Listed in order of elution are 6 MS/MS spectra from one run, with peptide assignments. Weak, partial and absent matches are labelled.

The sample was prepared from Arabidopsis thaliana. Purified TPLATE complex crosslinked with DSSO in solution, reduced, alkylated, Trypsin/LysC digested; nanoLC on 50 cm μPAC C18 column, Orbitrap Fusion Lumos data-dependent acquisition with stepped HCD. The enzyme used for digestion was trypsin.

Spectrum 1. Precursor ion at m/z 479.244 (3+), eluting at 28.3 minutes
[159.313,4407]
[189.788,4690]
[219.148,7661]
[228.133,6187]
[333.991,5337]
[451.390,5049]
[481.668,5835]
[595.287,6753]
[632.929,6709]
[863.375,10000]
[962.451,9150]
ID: VFVQVD[+57.0215]TDRDGK
Est. probability: 10%
Alternative assignments: VFVQVDTD[+57.0215]RDGK (confidence 10%); VFVQVDTDRD[+57.0215]GK (confidence 10%)
These differ only in where the modification sits.
Interpreted peaks under the best match: y7 863.375; y8 962.451; y10^2 595.287; a2 219.148; internal VQ 228.133

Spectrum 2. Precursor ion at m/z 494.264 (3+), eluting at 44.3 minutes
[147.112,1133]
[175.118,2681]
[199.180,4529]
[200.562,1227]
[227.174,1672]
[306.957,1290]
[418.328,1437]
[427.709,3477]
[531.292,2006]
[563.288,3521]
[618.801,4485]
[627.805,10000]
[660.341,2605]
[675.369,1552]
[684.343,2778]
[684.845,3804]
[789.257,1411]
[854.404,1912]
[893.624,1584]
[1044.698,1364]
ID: ILEGTLH[+57.0215]EDLQR
Est. probability: 60%
Alternative assignments: ILEGTLHE[+57.0215]DLQR (confidence 15%)
These differ only in where the modification sits.
Interpreted peaks under the best match: y1 175.118; y4 531.292; y5 660.341; y6 854.404; y6^2 427.709; y9^2 563.288; y10^2 627.805; y11^2 684.343; b2 227.174; y10-18^2 618.801; a2 199.180; y11^2 isotope 684.845

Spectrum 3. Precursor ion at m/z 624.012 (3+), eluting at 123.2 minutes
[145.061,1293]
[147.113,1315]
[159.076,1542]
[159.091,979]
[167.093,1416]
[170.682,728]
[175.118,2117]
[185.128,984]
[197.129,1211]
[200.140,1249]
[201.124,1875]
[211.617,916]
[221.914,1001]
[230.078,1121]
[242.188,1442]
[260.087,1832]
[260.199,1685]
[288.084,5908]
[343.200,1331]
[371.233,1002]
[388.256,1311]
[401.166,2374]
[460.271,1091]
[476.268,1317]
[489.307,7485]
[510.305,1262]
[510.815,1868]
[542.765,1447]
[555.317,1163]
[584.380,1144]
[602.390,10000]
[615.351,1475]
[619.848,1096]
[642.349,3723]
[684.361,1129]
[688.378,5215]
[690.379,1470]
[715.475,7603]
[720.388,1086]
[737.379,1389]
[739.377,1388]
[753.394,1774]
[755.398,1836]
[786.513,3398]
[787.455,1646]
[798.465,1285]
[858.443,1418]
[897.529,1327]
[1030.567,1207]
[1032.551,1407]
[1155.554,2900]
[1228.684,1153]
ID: [+57.0215]-DDLKLPTDEALLTQLK
Est. probability: 70%
Interpreted peaks: y1 147.113; y2 260.199; y3 388.256; y4 489.307; y5 602.390; y6 715.475; y7 786.513; y11 1228.684; b2 288.084; b3 401.166; b5 642.349; b9^2 542.765; b10 1155.554; y2-18 242.188; y3-17 371.233; y5-18 584.380; a1 145.061; a2 260.087; internal AL 185.128; internal LTQ 343.200

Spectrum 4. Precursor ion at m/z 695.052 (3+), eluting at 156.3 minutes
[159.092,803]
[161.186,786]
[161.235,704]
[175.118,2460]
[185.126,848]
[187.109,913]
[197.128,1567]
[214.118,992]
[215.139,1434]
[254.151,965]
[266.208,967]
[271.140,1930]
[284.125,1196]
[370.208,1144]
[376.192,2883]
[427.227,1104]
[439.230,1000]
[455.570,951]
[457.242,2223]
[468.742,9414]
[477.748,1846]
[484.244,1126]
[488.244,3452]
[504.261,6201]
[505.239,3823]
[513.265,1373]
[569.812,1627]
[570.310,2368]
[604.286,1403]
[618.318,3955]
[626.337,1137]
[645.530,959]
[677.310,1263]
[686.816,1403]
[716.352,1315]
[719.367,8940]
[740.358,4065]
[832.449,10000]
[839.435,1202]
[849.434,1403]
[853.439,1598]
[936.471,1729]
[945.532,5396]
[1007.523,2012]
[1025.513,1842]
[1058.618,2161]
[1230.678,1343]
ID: [+57.0215]-VGGVSPADITALLITLESNR
Est. probability: 40%
Interpreted peaks: y1 175.118; y3 376.192; y4 505.239; y5 618.318; y6 719.367; y7 832.449; y8 945.532; y9 1058.618; b2 214.118; b3 271.140; b4 370.208; b5 457.242; b8 740.358; b9 853.439; b5-18 439.230; b10-18 936.471; internal AL 185.126; internal VS 187.109; internal IT-18 197.128; internal IT 215.139; internal PAD 284.125

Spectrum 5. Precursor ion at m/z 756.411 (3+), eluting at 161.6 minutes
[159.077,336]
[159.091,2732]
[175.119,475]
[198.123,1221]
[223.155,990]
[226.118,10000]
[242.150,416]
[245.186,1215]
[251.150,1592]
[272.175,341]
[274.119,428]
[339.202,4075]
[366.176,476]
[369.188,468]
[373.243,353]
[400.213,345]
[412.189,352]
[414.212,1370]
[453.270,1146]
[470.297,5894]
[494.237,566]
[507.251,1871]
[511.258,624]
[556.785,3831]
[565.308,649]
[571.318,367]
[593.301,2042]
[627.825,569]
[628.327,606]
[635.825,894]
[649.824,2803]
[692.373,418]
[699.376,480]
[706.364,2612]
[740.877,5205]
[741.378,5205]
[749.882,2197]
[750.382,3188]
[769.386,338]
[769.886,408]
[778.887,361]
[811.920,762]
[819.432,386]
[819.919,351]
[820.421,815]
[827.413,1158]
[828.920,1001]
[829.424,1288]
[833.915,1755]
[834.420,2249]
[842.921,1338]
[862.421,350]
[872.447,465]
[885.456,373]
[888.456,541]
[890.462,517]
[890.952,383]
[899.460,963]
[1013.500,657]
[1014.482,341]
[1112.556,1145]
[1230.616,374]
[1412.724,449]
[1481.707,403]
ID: HLDQVPHWVWLSWIPQLL
Est. probability: 99%
Chemical formula: C112H159N27O24 | Cleavages seen: 14 of 17 | Residues whose order the peaks leave open: H1-L2, P6-H7
Interpreted peaks: y2 245.186; y3 373.243; y4 470.297; b2 251.150; b3 366.176; b4 494.237; b5 593.301; b7 827.413; b7^2 414.212; b8 1013.500; b8^2 507.251; b9 1112.556; b9^2 556.785; b10^2 649.824; b11^2 706.364; b12^2 749.882; b13^2 842.921; b14^2 899.460; y4-17 453.270; b12-18^2 740.877; b13-18^2 833.915; b14-18^2 890.462; b14-17^2 890.952; a2 223.155; a5 565.308; internal PQ-28 198.123; internal PQ 226.118; internal QL 242.150; internal SW 274.119; internal IPQ 339.202; internal PHWVWL 819.432; immonium W 159.091; b12-18^2 isotope 741.378; b12^2 isotope 750.382; b13-18^2 isotope 834.420

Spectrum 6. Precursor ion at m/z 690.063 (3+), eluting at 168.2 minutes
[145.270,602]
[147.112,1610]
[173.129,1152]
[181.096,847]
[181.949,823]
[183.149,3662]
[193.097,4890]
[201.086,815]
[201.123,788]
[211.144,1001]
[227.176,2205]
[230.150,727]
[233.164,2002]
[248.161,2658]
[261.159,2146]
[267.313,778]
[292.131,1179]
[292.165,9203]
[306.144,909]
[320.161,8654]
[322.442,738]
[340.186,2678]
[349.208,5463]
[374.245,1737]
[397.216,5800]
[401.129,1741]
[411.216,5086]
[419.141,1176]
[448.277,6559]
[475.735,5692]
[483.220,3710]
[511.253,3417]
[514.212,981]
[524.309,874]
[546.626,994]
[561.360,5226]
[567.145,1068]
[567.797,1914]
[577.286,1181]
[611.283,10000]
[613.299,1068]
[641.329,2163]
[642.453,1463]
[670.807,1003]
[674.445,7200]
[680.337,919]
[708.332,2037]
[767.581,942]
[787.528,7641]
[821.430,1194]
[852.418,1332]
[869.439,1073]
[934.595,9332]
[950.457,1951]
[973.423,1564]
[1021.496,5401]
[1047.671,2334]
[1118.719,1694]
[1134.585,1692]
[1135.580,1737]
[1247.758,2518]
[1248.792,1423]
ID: [+57.0215]-YVYQPIEALFLLLVTTK
Est. probability: 40%
Interpreted peaks: y1 147.112; y2 248.161; y3 349.208; y4 448.277; y5 561.360; y6 674.445; y7 787.528; y8 934.595; y9 1047.671; y10 1118.719; y11 1247.758; b2 320.161; b3 483.220; b4 611.283; b5 708.332; b7 950.457; b8 1021.496; b9 1134.585; y2-18 230.150; a1 193.097; a2 292.165; a5 680.337; internal VT-28 173.129; internal PI-28 183.149; internal EA 201.086; internal VT 201.123; internal PI 211.144; internal LL 227.176; internal LF-28 233.164; internal LF 261.159; internal YQ 292.131; internal PIE 340.186; internal LFL 374.245; internal PIEAL 524.309; b9 isotope 1135.580